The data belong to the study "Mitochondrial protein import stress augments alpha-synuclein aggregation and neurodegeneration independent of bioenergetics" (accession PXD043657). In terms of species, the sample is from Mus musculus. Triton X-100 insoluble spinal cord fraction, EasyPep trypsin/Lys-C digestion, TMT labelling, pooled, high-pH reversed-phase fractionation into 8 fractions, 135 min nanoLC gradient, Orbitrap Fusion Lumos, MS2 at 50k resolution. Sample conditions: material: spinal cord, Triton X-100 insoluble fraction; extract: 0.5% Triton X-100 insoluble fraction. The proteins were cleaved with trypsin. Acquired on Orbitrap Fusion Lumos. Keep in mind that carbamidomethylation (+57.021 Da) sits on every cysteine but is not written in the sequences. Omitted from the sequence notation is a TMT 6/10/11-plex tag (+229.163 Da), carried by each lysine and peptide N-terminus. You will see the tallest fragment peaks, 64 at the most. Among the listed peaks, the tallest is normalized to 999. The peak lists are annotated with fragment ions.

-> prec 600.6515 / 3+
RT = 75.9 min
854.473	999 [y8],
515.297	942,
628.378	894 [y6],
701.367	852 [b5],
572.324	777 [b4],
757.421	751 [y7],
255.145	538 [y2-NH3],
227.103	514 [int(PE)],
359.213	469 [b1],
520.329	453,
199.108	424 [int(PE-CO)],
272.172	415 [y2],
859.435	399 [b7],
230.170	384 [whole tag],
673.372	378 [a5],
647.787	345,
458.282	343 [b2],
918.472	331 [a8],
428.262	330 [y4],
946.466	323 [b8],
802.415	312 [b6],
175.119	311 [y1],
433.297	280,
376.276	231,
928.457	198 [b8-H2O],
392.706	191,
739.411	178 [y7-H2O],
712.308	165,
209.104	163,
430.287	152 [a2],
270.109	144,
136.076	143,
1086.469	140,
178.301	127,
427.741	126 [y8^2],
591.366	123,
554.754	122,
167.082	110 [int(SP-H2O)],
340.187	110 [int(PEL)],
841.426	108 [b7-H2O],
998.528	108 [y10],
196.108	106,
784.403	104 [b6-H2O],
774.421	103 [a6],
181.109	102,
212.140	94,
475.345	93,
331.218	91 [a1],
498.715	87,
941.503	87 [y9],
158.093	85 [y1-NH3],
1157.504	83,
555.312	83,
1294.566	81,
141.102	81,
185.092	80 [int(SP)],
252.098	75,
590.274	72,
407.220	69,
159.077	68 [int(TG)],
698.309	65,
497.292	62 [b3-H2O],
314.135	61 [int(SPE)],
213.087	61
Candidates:
* EVGGETGSPELSGVPR | 0.99
Molecular formula: C73[13C]4H127N20[15N]O28
Calculated monoisotopic mass: 1798.9264 Da
Explained intensity: 71%
Cleavages seen: 12 of 15
From protein: Brevican core protein (Bcan, Q61361)
Protein's organism: Mus musculus
Observed mass: 1798.933 Da